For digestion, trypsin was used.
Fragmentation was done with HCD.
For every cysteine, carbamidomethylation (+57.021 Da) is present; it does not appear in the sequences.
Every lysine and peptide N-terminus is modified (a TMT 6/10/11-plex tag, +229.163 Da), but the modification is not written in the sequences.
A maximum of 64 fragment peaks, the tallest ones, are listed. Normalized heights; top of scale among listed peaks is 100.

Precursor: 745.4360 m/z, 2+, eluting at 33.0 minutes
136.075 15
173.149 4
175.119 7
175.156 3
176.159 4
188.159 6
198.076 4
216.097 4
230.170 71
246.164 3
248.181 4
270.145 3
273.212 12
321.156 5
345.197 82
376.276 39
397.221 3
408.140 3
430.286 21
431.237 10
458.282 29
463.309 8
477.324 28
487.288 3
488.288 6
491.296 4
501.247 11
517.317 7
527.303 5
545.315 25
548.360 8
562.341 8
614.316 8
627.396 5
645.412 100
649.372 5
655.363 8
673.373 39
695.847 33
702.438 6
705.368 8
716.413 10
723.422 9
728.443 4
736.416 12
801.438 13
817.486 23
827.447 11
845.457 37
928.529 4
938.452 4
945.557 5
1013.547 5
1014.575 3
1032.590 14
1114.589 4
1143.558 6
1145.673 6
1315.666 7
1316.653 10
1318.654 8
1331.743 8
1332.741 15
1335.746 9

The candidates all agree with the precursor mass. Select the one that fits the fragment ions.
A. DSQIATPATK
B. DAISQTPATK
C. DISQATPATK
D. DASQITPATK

Answer: C
b and y ions that find a matching peak: 11 for A, 9 for B, 14 for C and 9 for D.

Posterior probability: 0.99
Fragment matches: 216.097 internal-SQ | 230.170 cleaved tag | 270.145 internal-ATP | 345.197 b1 | 376.276 y1 | 430.286 a2 | 458.282 b2 | 477.324 y2 | 517.317 a3 | 527.303 b3-H2O | 545.315 b3 | 548.360 y3 | 645.412 y4 | 655.363 b4-H2O | 673.373 b4 | 827.447 b6-H2O | 845.457 b6 | 928.529 y7-NH3 | 945.557 y7 | 1013.547 b8 | 1014.575 y8-H2O | 1032.590 y8 | 1114.589 b9 | 1145.673 y9